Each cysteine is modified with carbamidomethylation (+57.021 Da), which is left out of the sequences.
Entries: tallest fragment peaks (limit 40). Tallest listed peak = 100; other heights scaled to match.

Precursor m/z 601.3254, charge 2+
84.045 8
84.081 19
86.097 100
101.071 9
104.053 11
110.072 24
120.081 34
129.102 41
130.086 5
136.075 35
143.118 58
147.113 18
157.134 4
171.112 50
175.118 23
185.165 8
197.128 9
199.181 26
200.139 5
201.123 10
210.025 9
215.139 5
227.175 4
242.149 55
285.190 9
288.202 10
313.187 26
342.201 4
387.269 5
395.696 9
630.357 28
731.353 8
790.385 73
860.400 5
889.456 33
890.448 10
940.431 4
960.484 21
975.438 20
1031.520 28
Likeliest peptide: AVAAVCGGEVLR [90%]
PTMs: only the fixed ones
Elemental formula: C50H88N16O16S
Cleavages seen: 8 of 11
Peak identities: 86.097 (immonium L/I) | 790.385 (y7) | 143.118 (a2) | 242.149 (b3) | 171.112 (b2) | 889.456 (y8) | 630.357 (y6) | 1031.520 (y10) | 313.187 (b4) | 175.118 (y1) | 960.484 (y9) | 288.202 (y2) | 395.696 (y7 2+) | 285.190 (a4) | 84.045 (immonium E-H2O) | 387.269 (y3) | 342.201 (int(EVL))

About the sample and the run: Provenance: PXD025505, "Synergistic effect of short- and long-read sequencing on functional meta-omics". Experimental condition: organism: human gut metagenome; material: feces; clinical group: healthy; extract: protein fraction from sequential DNA/RNA/protein extraction, in-gel tryptic digest. The peptides come from proteins digested with trypsin. For these measurements the instrument was Q Exactive HF.